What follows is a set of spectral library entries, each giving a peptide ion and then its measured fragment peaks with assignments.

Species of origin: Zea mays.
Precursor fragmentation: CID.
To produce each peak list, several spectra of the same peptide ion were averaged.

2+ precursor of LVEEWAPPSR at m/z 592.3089
(213.154, 6) [b2] (259.087, 5) [int(EE)] (342.196, 12) [b3] (358.153, 6) [int(VEE)] (359.196, 8) [y3] (427.154, 7) [int(EEW-H2O)]
(439.222, 11) [y4-NH3] (443.242, 5) [a4] (445.163, 9) [int(EEW)] (456.248, 100) [y4] (471.236, 17) [b4] (498.190, 6)
(516.198, 9) [int(EEWA)] (527.286, 68) [y5] (544.232, 5) [int(VEEW)] (615.267, 6) (629.282, 6) (629.318, 12) [a5]
(657.313, 9) [b5] (662.844, 4) (700.358, 4) [a6] (713.361, 76) [y6] (728.349, 16) [b6] (744.389, 6)
(761.888, 13) (804.389, 5) (825.402, 5) [b7] (842.402, 47) [y7] (933.429, 13) (953.434, 8) [y8-H2O]
(971.444, 80) [y8] (1070.511, 10) [y9]
Probability: 99%

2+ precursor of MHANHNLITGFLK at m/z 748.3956
(269.102, 67) [b2] (340.136, 58) [b3] (407.259, 24) [y3] (409.681, 10) [b7^2] (454.179, 43) [b4] (464.279, 33) [y4]
(517.249, 13) (536.251, 23) [b10-H2O^2] (545.259, 42) [b10^2] (563.244, 26) [a5] (565.324, 86) [y5] (578.820, 8) [y10^2]
(591.234, 40) [b5] (604.793, 34) (605.804, 19) (614.333, 40) [y11^2] (618.789, 30) [b11^2] (619.294, 33) [b11^2+i]
(678.407, 33) [y6] (682.865, 79) [y12^2] (683.365, 100) [y12^2+i] (688.351, 25) (688.849, 25) (705.277, 43) [b6]
(730.866, 55) (739.381, 33) [precursor-H2O^2] (739.871, 86) [precursor-NH3^2] (740.375, 91) [precursor-NH3^2+i] (790.374, 14) [a7] (791.492, 31) [y7]
(818.367, 62) [b7] (905.533, 50) [y8] (931.448, 70) [b8] (1014.476, 18) [b9-H2O] (1032.495, 13) [b9] (1042.590, 34) [y9]
(1089.512, 24) [b10] (1090.516, 24) [b10+i] (1156.633, 44) [y10] (1227.670, 66) [y11] (1236.575, 36) [b11] (1349.663, 19) [b12]
Probability: 99%

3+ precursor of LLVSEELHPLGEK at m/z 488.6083
(199.176, 13) [a2] (227.171, 10) [b2] (298.133, 8) (333.172, 13) [y3] (346.119, 15) [int(SEE)] (445.186, 9) [int(VSEE)]
(446.253, 12) [y4] (459.202, 10) [int(SEEL)] (517.259, 10) [y9-H2O^2] (525.291, 9) [y5-H2O] (526.266, 14) [y9^2] (530.271, 5)
(543.305, 100) [y5] (568.264, 15) (569.781, 64) [y10^2] (596.257, 20) (619.315, 55) [y11^2] (662.351, 18) [y6-H2O]
(667.333, 12) (675.857, 16) [y12^2] (680.363, 54) [y6] (695.325, 18) (793.445, 28) [y7] (806.394, 8)
(904.475, 7) [y8-H2O] (922.487, 30) [y8] (992.453, 9) (1051.528, 20) [y9] (1138.558, 34) [y10]
Probability: 99%

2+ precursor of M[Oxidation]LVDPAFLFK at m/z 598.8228
(233.126, 20) [a2] (294.172, 10) [y2] (316.159, 9) [int(PAF)] (342.179, 12) [b3-H2O] (360.187, 21) [b3] (411.220, 7) [b4-CH4SO]
(429.246, 15) [int(PAFL)] (431.190, 10) [int(DPAF)] (535.775, 20) (544.268, 15) (554.323, 21) [y4] (566.817, 85) [precursor-CH4SO^2]
(586.327, 19) (644.341, 10) (669.292, 13) (689.386, 7) (701.344, 10) (722.415, 100) [y6]
(727.374, 9) (790.364, 8) [b7] (802.391, 15) (837.443, 65) [y7] (918.445, 7) (936.507, 74) [y8]
(938.525, 13) (975.549, 11) (1049.583, 8) [y9] (1050.589, 10) [y9+i] (1059.575, 14)
Probability: 99%